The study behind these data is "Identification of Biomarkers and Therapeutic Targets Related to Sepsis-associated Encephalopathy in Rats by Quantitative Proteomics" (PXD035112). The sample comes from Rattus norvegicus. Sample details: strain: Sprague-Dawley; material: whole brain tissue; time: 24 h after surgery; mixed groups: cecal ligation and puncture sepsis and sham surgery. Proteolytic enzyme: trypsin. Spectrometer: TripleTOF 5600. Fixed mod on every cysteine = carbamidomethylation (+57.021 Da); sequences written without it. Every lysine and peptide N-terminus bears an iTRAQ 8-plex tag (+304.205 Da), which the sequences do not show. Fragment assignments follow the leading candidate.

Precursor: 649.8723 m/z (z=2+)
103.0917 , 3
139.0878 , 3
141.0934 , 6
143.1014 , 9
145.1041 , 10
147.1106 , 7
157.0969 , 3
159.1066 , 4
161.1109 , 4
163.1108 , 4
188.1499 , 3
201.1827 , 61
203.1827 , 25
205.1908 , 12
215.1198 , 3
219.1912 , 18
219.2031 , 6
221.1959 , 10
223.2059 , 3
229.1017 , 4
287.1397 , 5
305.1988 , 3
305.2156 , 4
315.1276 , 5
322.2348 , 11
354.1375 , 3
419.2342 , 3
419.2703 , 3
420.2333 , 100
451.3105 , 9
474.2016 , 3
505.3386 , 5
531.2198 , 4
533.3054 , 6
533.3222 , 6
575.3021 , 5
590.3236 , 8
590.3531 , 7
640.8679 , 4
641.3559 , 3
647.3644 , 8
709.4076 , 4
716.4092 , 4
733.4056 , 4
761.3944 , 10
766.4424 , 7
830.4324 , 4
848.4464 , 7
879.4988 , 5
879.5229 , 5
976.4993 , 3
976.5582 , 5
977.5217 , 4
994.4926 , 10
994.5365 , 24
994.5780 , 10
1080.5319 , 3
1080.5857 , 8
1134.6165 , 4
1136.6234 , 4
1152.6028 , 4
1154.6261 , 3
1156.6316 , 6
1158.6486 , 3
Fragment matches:
451.3105: y1 +K
709.4076: y4 +GNS
766.4424: y5 +G
879.5229: y6 +L
420.2333: b1 +D
533.3222: b2 +L
590.3531: b3 +G
647.3644: b4 +G
761.3944: b5 +N
848.4464: b6 +S
830.4324: b6-H2O
505.3386: a2
640.8679: precursor-H2O++
641.3559: precursor-NH3++
First choice: DLGGNSK (confidence 99%)
Modifications: only the fixed ones
Error: -11.6 ppm
Matched intensity: 33%
Cleavages seen: 6 of 6
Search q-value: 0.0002
From protein: Isocitrate dehydrogenase [NAD] subunit alpha, mitochondrial (Idh3a, Q99NA5)
Position in protein: 344-350
Observed mass: 1297.730 Da
Order not fixed by the main ion series: none